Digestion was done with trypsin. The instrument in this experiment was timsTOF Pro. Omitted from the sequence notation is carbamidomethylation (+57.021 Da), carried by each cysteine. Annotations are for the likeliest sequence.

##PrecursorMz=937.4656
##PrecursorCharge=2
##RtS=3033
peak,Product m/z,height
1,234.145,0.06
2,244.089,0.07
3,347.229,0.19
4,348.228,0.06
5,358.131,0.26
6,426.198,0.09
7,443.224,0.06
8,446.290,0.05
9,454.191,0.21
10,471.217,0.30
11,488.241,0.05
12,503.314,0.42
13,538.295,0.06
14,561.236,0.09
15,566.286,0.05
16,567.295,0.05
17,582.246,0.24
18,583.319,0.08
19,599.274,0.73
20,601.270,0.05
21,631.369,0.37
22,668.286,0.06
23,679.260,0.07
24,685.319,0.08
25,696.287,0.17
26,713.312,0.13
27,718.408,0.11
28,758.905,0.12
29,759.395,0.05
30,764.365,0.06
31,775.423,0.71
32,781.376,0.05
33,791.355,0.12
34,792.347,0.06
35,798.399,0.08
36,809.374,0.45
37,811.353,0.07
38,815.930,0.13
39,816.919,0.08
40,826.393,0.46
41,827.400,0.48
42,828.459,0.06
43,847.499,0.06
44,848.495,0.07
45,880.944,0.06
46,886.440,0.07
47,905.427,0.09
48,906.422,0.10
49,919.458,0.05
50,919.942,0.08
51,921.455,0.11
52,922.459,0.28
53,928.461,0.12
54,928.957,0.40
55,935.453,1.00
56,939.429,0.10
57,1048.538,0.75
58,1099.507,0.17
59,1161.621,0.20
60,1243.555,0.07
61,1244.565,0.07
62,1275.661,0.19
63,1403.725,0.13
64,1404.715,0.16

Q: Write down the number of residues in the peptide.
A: 18 amino acid residues.

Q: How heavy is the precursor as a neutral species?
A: Applying (m/z − 1.00728) × 2 yields 1872.917 Da.

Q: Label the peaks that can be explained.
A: y10+ = 935.453, y11+ = 1048.538, b5+ = 599.274, y9+ = 775.423, b7+ M+1 = 827.400, b7+ = 826.393, b7-NH3+ = 809.374, y5+ = 503.314, precursor-NH3++ = 928.957, y7+ = 631.369, b4+ = 471.217, b8-NH3+ = 922.459, b3+ = 358.131, b5-NH3+ = 582.246, b4-NH3+ = 454.191, y12+ = 1161.621, y13+ = 1275.661, y3+ = 347.229, b6-NH3+ = 696.287, b9+ = 1099.507, y16++ = 815.930, y14+ = 1403.725, b6+ = 713.312, precursor-H2O++ = 928.461, y15++ = 758.905, y8+ = 718.408, b8-H2O+ = 921.455, a6+ = 685.319, a7+ = 798.399, b2+ = 244.089, b11+ M+1 = 1244.565, b11+ = 1243.555, y2+ = 234.145, a4+ = 443.224, y4+ = 446.290

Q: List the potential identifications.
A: NENLQNLLCGSGAGVISK
P(correct): 0.99

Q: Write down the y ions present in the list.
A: y2, y3, y4, y5, y7, y8, y9, y10, y11, y12, y13, y14, y15 and y16.

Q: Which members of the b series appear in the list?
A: b2, b3, b4, b5, b6, b7, b9 and b11.